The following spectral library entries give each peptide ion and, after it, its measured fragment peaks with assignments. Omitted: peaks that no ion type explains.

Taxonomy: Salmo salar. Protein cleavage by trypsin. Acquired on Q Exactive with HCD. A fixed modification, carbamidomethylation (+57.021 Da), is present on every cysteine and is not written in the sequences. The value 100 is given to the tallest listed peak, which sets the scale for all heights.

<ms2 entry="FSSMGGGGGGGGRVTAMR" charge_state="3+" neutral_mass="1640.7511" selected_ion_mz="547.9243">
<masses>120.081 158.093 175.119 189.102 191.085 207.113 217.097 219.079 235.107 304.129 322.139 377.193 478.248 481.257 509.765 538.274 566.785 577.309 595.297 660.816 704.336 738.848 747.846 887.443</masses>
<heights>76 5 26 3 11 27 20 3 5 18 2 3 4 3 3 13 31 3 100 28 49 5 24 3</heights>
<label>"Imm-F" "y1-NH3" "y1" "y3++" "int SM-CO" "a2" "b2-H2O" "int SM" "b2" "b3-H2O" "b3" "y3" "y4" "y10++" "y11++" "y12++" "y13++" "y5" "y14++" "y15++" "y16++" "y17-H2O++" "y17++" "y9-NH3"</label>
</ms2>
Confidence in the match: high

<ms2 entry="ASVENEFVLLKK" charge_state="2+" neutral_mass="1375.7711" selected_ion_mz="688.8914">
<masses>102.056 120.081 129.102 130.086 131.082 141.066 147.113 159.076 159.114 187.108 201.123 226.081 229.118 240.134 242.186 244.092 257.195 275.208 388.292 391.163 501.375 600.446 747.508 876.563 990.592 1102.628 1119.634</masses>
<heights>18 19 100 19 8 6 28 29 25 14 16 12 18 54 14 8 5 22 20 14 23 18 19 6 23 5 22</heights>
<label>"Imm-E" "Imm-F" "y1-H2O" "y1-NH3" "a2" "b2-H2O" "y1" "b2" "int SV-CO" "int SV" "int VE-CO" "int EN-H2O" "int VE" "b3-H2O" "int LK" "int EN" "y2-H2O" "y2" "y3" "int NEF" "y4" "y5" "y6" "y7" "y8" "y9-NH3" "y9"</label>
</ms2>
Confidence in the match: high

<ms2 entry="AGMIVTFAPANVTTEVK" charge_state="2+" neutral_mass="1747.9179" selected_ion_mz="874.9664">
<masses>129.103 169.097 183.113 201.123 246.182 249.123 260.106 283.140 302.153 345.195 373.190 382.209 476.272 483.257 577.323 676.384 790.434 958.520 1029.553 1176.621 1277.674 1376.739</masses>
<heights>18 5 5 6 9 5 76 21 13 30 29 23 6 13 34 12 12 100 41 28 40 17</heights>
<label>"y1-H2O" "int AP" "int VT-H2O" "int VT" "y2" "int TF" "b3" "int PAN" "int GMI" "a4" "b4" "int PANV" "y4" "int PANVT" "y5" "y6" "y7" "y9" "y10" "y11" "y12" "y13"</label>
</ms2>
Confidence in the match: high